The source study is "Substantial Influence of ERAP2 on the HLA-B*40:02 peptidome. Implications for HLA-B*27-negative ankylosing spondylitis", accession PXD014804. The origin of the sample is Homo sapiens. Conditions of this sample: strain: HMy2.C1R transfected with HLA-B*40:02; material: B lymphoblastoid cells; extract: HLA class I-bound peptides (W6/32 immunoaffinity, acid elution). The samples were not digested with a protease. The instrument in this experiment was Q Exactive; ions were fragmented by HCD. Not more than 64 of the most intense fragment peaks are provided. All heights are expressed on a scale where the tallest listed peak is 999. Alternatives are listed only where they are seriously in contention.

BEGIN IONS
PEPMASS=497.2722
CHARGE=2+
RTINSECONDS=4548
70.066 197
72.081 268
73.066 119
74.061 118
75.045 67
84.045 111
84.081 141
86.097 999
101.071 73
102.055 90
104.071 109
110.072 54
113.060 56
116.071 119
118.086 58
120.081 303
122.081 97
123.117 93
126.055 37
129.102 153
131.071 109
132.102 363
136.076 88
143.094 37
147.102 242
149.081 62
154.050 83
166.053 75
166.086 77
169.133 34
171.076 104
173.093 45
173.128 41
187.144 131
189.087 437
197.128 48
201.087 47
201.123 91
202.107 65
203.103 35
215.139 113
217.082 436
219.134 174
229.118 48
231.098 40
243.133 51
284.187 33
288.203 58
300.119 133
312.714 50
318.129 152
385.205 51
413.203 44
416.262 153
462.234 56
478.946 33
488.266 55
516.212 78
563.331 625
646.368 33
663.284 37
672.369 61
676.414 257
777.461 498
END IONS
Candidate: SETLFQRL
Confidence: 0.99
Elemental formula: C44H72N12O14
Share of listed intensity explained: 60%
Cleavages seen: 6 of 7
From protein: Phosphatidylinositol 3,4,5-trisphosphate 5-phosphatase 1 (INPP5D, Q92835)
Residues: 161-168
Stretches of unproven order: S1-E2
Fragment assignments: 86.097 -> immonium L/I, 563.331 -> y4, 777.461 -> y6, 189.087 -> a2, 217.082 -> b2, 132.102 -> y1, 120.081 -> immonium F, 676.414 -> y5, 416.262 -> y3, 318.129 -> b3, 300.119 -> b3-H2O, 187.144 -> int TL-CO, 74.061 -> immonium T, 215.139 -> int TL, 84.045 -> immonium E-H2O, 102.055 -> immonium E, 101.071 -> immonium Q, 288.203 -> y2, 488.266 -> prec-H2O 2+, 197.128 -> int TL-H2O, 413.203 -> b4-H2O, 231.098 -> int ET, 203.103 -> int ET-CO